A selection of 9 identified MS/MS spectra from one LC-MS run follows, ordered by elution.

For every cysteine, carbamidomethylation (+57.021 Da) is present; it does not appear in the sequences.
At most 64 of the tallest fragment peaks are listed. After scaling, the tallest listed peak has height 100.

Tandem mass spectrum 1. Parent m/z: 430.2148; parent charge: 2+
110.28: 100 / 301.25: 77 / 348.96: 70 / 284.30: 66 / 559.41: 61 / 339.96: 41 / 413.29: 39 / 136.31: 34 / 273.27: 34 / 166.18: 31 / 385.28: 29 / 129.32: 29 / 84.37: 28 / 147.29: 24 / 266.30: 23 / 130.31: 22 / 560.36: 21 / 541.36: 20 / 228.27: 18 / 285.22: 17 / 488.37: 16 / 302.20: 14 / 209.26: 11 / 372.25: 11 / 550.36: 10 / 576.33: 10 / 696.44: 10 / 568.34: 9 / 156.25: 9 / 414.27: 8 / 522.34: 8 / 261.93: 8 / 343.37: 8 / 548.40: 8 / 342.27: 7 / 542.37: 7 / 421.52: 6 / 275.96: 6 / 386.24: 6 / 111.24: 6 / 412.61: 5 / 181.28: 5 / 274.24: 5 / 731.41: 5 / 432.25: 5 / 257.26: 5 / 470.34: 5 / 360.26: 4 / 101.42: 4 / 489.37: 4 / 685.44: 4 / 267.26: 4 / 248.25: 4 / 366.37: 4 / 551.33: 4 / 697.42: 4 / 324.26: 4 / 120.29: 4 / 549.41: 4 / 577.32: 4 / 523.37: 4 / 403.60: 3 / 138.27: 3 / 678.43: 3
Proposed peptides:
* YHAGFHK | highly likely
Mods: none
Protein's organism: Toxoplasma gondii
Precursor neutral mass: 858.415 Da
Peak assignments:
* 110.28 = imm. H
* 120.29 = imm. F
* 147.29 = y1
* 266.30 = y2-H2O
* 273.27 = a2
* 284.30 = y2
* 301.25 = b2
* 348.96 = y6++
* 372.25 = b3
* 413.29 = y3-H2O
* 470.34 = y4-H2O
* 488.37 = y4
* 489.37 = y4 M+1
* 541.36 = y5-H2O
* 548.40 = a5
* 559.41 = y5
* 560.36 = y5 M+1
* 576.33 = b5
* 577.32 = b5 M+1
* 678.43 = y6-H2O
* 685.44 = a6
* 696.44 = y6
* 697.42 = y6 M+1

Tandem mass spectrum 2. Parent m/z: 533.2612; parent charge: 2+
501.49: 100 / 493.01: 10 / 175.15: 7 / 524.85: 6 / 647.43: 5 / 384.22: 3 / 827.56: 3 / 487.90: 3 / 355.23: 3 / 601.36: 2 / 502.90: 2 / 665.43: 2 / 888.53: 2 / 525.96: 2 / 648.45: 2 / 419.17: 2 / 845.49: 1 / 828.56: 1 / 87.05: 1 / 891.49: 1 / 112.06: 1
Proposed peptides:
* RM[+15.9949]DFVPER | highly likely
Mods: oxidation on M2
Protein's organism: Toxoplasma gondii
Precursor neutral mass: 1064.508 Da
Peak assignments:
* 175.15 = y1
* 384.22 = y3-NH3
* 665.43 = b5

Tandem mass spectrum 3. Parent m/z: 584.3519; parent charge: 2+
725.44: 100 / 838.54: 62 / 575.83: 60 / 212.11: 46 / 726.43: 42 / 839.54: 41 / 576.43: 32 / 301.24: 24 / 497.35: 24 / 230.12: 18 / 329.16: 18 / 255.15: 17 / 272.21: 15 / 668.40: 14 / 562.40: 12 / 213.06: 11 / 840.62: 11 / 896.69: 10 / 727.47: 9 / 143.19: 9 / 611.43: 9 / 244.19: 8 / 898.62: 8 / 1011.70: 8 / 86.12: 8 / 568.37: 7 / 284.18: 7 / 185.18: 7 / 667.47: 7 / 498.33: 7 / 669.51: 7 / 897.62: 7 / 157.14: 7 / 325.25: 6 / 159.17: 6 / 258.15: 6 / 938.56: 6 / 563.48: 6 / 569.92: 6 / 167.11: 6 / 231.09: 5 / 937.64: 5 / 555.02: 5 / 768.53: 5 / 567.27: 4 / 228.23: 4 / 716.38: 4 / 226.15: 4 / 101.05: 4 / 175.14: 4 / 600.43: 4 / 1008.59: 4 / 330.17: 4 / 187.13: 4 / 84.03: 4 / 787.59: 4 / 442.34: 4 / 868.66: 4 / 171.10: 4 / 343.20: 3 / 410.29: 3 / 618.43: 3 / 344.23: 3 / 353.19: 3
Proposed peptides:
* RLNAIVTQPR | almost certain
Mods: none
Protein's organism: Toxoplasma gondii
Precursor neutral mass: 1166.689 Da
Peak assignments:
* 86.12 = imm. L/I
* 157.14 = y1-H2O
* 175.14 = y1
* 255.15 = y2-NH3
* 272.21 = y2
* 497.35 = b9++ or y9-H2O++
* 568.37 = b5
* 575.83 = p-H2O++
* 600.43 = y5
* 667.47 = b6
* 768.53 = b7
* 868.66 = a8
* 896.69 = b8
* 897.62 = b8 M+1
* 898.62 = y8
* 1011.70 = y9

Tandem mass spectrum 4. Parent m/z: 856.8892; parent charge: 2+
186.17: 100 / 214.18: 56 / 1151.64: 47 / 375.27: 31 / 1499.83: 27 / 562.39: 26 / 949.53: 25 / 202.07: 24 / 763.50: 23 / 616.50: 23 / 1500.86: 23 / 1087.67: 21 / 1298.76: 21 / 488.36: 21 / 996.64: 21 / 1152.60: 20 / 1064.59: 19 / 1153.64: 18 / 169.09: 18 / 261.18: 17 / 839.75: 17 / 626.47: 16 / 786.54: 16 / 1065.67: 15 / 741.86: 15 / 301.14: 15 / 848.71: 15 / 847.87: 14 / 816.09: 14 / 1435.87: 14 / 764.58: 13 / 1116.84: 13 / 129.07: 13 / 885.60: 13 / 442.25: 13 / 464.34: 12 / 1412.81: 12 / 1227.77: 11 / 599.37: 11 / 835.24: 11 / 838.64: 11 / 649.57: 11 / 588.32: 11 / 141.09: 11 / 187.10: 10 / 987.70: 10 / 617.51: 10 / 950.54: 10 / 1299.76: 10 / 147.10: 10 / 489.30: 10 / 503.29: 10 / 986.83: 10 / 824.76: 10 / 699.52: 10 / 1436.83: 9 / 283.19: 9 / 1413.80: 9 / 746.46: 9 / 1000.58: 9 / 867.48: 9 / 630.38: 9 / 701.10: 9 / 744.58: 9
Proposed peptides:
* NVSNFSDWM[+15.9949]QLNNK | almost certain
Mods: oxidation on M9
Protein's organism: Toxoplasma gondii
Precursor neutral mass: 1711.764 Da
Peak assignments:
* 147.10 = y1
* 186.17 = a2
* 214.18 = b2
* 261.18 = y2
* 283.19 = b3-H2O
* 301.14 = b3
* 375.27 = y3
* 488.36 = y4
* 562.39 = b5
* 599.37 = y5-NH3
* 616.50 = y5
* 617.51 = y5 M+1
* 746.46 = b7-H2O or y6-NH3
* 763.50 = y6
* 764.58 = y6 M+1
* 847.87 = p-H2O++
* 949.53 = y7
* 1064.59 = y8
* 1065.67 = y8 M+1
* 1151.64 = y9
* 1152.60 = y9 M+1
* 1298.76 = y10
* 1299.76 = y10 M+1
* 1412.81 = y11
* 1413.80 = y11 M+1
* 1499.83 = y12
* 1500.86 = y12 M+1

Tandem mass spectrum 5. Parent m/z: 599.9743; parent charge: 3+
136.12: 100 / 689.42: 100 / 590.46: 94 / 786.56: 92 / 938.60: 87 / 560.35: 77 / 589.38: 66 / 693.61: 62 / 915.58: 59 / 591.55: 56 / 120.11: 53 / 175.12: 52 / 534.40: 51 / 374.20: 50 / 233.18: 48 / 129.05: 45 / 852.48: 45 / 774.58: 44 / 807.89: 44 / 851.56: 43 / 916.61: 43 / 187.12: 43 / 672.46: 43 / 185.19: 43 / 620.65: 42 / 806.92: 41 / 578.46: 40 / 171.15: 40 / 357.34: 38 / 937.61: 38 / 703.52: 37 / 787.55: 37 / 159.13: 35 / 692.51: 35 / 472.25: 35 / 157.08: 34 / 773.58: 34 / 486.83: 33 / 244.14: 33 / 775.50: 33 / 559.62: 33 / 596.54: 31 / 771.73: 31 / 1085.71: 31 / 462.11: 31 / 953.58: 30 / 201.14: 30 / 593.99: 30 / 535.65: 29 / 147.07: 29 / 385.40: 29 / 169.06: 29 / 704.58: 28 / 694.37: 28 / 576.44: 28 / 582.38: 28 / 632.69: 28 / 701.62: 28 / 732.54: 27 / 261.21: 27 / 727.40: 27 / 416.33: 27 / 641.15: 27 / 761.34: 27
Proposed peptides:
* LM[+15.9949]LITSGLTYEADAQR | almost certain
Mods: oxidation on M2
Protein's organism: Toxoplasma gondii
Precursor neutral mass: 1796.901 Da
Peak assignments:
* 136.12 = imm. Y
* 175.12 = y1
* 233.18 = a2
* 261.21 = b2
* 374.20 = b3 or y3
* 560.35 = y5
* 593.99 = p-H2O+++
* 689.42 = y6
* 732.54 = b7
* 852.48 = y7
* 953.58 = y8

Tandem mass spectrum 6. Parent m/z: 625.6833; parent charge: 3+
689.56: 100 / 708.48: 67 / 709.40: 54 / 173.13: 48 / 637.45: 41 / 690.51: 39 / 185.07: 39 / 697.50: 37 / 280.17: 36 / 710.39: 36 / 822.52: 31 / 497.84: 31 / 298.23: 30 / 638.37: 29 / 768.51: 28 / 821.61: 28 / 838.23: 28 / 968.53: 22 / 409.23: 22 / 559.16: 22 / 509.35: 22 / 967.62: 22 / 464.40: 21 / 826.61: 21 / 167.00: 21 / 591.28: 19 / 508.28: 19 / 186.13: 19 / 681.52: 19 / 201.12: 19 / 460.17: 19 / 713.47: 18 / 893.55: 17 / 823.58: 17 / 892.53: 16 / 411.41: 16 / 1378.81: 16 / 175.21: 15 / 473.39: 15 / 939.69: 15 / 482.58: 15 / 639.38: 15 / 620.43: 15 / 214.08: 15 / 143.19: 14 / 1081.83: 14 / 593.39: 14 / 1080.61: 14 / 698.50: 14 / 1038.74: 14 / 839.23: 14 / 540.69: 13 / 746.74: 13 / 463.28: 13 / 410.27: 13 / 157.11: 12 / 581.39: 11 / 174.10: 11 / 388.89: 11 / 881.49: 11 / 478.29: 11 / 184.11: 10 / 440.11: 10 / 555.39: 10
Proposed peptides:
* SLPSLPSLLAQAPHGTSAK | highly likely
Mods: none
Protein's organism: Toxoplasma gondii
Precursor neutral mass: 1874.028 Da
Peak assignments:
* 173.13 = a2
* 280.17 = b3-H2O
* 298.23 = b3
* 460.17 = y14+++
* 463.28 = y5
* 497.84 = y15+++
* 559.16 = y17+++
* 689.56 = y14++
* 697.50 = y7
* 698.50 = y7 M+1
* 768.51 = y8
* 838.23 = y17++
* 967.62 = y10
* 1080.61 = y11

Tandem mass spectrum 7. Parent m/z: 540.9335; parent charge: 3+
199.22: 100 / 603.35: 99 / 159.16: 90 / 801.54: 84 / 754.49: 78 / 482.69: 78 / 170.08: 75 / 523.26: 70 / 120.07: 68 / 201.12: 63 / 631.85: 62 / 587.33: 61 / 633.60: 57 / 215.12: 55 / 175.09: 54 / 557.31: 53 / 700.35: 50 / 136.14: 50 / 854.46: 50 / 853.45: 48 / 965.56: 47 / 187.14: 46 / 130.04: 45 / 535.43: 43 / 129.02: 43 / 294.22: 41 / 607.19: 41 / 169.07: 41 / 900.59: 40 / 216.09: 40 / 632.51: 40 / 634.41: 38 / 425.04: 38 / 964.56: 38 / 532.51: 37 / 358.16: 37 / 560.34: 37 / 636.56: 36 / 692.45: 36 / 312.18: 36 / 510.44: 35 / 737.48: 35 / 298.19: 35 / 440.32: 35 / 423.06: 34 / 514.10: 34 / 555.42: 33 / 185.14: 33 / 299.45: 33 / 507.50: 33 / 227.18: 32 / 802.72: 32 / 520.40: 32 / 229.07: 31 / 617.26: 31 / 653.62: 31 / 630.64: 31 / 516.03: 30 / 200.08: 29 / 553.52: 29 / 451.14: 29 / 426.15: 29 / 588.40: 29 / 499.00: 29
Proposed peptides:
* WEDLLYTLM[+15.9949]QHR | almost certain
Mods: oxidation on M9
Protein's organism: Toxoplasma gondii
Precursor neutral mass: 1619.779 Da
Peak assignments:
* 136.14 = imm. Y
* 159.16 = imm. W
* 175.09 = y1
* 294.22 = y2-H2O or y4++
* 312.18 = y2
* 440.32 = y3
* 482.69 = y7++
* 587.33 = y4
* 588.40 = y4 M+1
* 653.62 = y10++
* 700.35 = y5
* 801.54 = y6
* 802.72 = y6 M+1
* 964.56 = y7

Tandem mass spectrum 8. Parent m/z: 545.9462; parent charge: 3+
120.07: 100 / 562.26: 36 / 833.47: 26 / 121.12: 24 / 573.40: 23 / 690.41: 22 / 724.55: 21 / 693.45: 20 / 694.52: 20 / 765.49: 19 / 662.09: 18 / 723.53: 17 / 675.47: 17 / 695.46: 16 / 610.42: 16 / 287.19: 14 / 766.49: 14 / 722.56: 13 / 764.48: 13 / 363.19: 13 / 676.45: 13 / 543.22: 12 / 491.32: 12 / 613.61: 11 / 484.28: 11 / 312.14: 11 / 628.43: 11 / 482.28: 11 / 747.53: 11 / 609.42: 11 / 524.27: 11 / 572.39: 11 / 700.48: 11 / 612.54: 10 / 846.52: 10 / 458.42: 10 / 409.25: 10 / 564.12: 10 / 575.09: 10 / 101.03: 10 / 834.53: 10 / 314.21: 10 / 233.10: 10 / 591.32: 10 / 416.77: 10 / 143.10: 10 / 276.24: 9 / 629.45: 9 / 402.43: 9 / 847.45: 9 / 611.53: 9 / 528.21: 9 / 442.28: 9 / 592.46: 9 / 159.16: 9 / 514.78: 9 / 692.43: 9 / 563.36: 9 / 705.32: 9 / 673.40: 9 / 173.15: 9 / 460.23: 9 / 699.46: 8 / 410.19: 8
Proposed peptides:
* VDAEQFLSALADQTK | almost certain
Mods: none
Protein's organism: Toxoplasma gondii
Precursor neutral mass: 1634.817 Da
Peak assignments:
* 120.07 = imm. F
* 402.43 = b7++
* 491.32 = y4
* 543.22 = b5
* 562.26 = y5
* 563.36 = y5 M+1
* 573.40 = b11++
* 675.47 = y6
* 690.41 = b6
* 833.47 = y8
* 834.53 = y8 M+1

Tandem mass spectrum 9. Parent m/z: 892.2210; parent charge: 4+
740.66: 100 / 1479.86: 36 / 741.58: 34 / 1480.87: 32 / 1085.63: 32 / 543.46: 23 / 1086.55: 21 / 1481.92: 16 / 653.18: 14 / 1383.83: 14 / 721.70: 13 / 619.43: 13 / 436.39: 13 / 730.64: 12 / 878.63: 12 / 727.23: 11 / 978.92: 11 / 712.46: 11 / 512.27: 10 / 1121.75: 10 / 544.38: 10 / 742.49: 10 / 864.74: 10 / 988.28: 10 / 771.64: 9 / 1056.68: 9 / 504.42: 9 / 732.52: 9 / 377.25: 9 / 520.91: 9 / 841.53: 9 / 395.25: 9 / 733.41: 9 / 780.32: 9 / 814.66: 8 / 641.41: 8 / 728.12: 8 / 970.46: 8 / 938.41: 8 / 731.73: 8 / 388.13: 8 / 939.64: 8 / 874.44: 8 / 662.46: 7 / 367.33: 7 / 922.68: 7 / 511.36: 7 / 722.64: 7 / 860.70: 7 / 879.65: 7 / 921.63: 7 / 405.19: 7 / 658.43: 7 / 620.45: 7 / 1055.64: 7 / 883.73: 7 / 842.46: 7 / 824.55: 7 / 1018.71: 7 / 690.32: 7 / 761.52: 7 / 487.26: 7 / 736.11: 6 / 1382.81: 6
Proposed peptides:
* QEFVPKPLPPPTQVSQVTLPPSLPFEAESSYR | highly likely
Mods: none
Protein's organism: Toxoplasma gondii
Precursor neutral mass: 3564.855 Da
Peak assignments:
* 377.25 = a3
* 405.19 = b3
* 487.26 = b4-NH3
* 504.42 = b4
* 512.27 = y4
* 543.46 = y9++
* 641.41 = y5
* 712.46 = y6
* 730.64 = b13++
* 740.66 = y13++
* 780.32 = b14++
* 841.53 = y7
* 878.63 = b16-H2O++
* 921.63 = b8-H2O
* 922.68 = b8-NH3
* 939.64 = b8
* 970.46 = y8-H2O
* 1018.71 = b9-H2O
* 1085.63 = y9
* 1086.55 = y9 M+1
* 1382.81 = y12
* 1479.86 = y13
* 1480.87 = y13 M+1

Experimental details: The analysed material came from Toxoplasma gondii. Proteins were proteolysed with trypsin. The peptides were measured on Orbitrap Eclipse. Expect fragment mass errors of up to 0.5 m/z.